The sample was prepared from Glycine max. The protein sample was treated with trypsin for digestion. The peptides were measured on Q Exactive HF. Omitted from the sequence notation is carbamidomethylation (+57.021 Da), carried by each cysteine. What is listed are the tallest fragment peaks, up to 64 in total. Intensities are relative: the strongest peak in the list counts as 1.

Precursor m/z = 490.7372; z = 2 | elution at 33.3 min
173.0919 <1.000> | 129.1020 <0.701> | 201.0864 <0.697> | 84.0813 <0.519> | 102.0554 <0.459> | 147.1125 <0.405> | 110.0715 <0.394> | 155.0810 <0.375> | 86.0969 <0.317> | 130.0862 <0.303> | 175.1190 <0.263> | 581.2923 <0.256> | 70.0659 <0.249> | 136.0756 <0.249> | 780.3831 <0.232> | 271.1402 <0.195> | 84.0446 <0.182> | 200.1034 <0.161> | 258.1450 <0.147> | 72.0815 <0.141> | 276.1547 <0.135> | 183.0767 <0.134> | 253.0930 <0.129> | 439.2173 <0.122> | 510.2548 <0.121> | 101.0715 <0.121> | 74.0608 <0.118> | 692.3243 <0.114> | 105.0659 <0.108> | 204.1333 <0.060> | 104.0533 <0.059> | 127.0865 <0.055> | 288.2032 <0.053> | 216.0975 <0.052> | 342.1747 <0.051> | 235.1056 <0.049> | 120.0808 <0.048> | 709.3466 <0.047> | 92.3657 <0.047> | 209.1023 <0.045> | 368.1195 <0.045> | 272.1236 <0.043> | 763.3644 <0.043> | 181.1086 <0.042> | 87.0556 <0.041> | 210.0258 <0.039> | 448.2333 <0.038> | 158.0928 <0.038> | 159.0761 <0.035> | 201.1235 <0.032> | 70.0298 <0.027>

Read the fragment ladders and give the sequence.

The neutral mass of the precursor (m/z 490.7372, 2+) is 979.460 Da.

Beginning at water plus a proton (19.018), read the y ions from the C-terminus:
y1 147.1125: +128.0947 = K
y2 276.1547: +129.0422 = E
y3 439.2173: +163.0626 = Y
y4 510.2548: +71.0375 = A
y5 581.2923: +71.0375 = A
y6 709.3466: +128.0543 = Q
y7 780.3831: +71.0365 = A
Difference between MH+ and the last y ion: 200.08 = tentatively A + E, order unknown

b series read N-terminus first; origin at a proton (1.007):
b2 201.0864: +200.0791 = tentatively A + E, order unknown
b3 272.1236: +71.0372 = A

So far the sequence reads <200.0791>AQAAYEK, with masses in place of the unread parts.

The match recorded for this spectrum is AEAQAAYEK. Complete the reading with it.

200.0791 = AE (calculated 200.080)
Total: 979.461 Da calculated, 979.460 Da from the precursor.

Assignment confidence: confident, 99%
Peak identities: 173.0919 [a2], 129.1020 [y1-H2O], 201.0864 [b2], 84.0813 [imm K-NH3], 102.0554 [imm E], 147.1125 [y1], 130.0862 [y1-NH3], 581.2923 [y5], 136.0756 [imm Y], 780.3831 [y7], 271.1402 [internal-AQA], 84.0446 [imm E-H2O], 200.1034 [internal-AQ], 258.1450 [y2-H2O], 276.1547 [y2], 183.0767 [b2-H2O], 439.2173 [y3], 510.2548 [y4], 101.0715 [imm Q], 692.3243 [y6-NH3], 342.1747 [internal-AQAA], 235.1056 [internal-AY], 709.3466 [y6], 272.1236 [b3], 763.3644 [y7-NH3]